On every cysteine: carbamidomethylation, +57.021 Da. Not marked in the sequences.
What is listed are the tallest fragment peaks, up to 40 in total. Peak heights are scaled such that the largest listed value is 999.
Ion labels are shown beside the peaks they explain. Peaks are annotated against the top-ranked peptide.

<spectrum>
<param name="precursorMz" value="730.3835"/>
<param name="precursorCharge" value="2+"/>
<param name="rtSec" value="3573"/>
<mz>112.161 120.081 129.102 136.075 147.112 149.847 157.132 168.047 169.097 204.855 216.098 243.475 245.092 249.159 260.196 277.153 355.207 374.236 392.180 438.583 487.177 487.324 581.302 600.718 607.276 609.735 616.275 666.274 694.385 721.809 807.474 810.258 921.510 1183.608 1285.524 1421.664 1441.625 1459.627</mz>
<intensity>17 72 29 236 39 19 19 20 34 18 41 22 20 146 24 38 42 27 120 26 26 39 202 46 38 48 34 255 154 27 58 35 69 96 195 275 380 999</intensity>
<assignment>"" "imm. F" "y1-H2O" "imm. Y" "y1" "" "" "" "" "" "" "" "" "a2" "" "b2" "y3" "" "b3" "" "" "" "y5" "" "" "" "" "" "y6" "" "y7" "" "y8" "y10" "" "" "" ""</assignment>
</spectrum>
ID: YLDFNILPEHAK (prob. 99%)
Molecular formula: C69H102N16O19; Monoisotopic mass: 1458.7507 Da; Precursor mass error: +1.2 ppm; Backbone bonds with an ion: 8 of 11; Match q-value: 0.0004; Protein: SP-RING-type domain-containing protein (GSPATT00018663001, A0DN41)

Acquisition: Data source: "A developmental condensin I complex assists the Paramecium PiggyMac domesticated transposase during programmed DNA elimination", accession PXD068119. The origin of the sample is Paramecium tetraurelia. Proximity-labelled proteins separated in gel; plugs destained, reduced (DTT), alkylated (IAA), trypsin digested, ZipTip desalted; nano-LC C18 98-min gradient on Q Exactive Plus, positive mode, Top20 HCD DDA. Proteins were digested with trypsin.